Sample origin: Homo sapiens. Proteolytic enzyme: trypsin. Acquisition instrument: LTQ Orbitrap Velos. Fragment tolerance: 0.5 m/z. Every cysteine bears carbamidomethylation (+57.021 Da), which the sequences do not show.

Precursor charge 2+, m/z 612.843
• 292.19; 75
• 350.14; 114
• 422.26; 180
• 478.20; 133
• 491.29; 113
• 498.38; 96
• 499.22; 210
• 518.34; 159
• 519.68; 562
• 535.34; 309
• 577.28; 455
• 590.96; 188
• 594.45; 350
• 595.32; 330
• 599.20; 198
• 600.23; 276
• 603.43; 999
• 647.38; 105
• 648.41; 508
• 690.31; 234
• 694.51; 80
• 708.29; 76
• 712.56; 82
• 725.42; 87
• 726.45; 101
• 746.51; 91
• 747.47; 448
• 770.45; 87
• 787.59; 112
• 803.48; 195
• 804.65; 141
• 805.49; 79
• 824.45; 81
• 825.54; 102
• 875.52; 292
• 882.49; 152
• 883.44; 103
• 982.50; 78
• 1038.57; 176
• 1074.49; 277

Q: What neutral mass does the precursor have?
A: Evaluating 2 × (m/z − 1.00728) gives 1223.671 Da.

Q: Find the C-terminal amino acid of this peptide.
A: It is lysine (K).

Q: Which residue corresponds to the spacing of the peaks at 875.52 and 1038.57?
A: The two peaks differ by 163.05; this matches tyrosine (Y), residue mass 163.06.

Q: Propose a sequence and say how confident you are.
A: DAYQVILDGVK[+4.0251], 99%

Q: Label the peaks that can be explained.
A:
b3	350.14
y4	422.26
b4	478.20
y5-NH3	518.34
y9++	519.68
y5	535.34
b5	577.28
precursor-H2O++	603.43
y6	648.41
b6	690.31
y7	747.47
b7	803.48
y8	875.52
y9	1038.57
b10	1074.49

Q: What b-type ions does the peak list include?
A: b3, b4, b5, b6, b7 and b10.